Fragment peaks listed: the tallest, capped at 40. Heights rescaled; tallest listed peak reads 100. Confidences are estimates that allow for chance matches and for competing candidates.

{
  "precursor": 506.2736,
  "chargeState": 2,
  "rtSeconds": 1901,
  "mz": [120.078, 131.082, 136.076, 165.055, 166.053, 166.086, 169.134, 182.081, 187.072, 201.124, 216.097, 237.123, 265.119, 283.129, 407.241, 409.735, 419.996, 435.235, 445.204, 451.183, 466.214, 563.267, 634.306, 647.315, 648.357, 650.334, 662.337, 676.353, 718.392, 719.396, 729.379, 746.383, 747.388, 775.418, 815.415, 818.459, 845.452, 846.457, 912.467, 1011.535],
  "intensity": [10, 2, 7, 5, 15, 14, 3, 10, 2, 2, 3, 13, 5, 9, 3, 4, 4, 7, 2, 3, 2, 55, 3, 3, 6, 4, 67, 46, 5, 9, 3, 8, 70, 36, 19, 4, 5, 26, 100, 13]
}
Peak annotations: y1 166.09, y2 237.12, y7 815.42, y8 912.47, b6 662.34, b7 775.42, b8 846.46, a2 169.13, a8 818.46, precursor 1011.54, internal GRHD 466.21, internal PGRHD 563.27, internal PGRHDI 676.35
Proposed peptides: {"VPGRHDIAF": "99%"}
PTMs: none
Formula: C46H70N14O12
Calculated monoisotopic mass: 1010.5298 Da
Share of listed intensity explained: 65%
Backbone bonds with an ion: 5 of 8
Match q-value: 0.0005
Observed mass: 1010.533 Da

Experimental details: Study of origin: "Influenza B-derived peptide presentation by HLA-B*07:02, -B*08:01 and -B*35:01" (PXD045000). In terms of species, the sample is from Homo sapiens. Take into account that no protease digestion was applied to these peptides. The spectra were recorded on Q Exactive.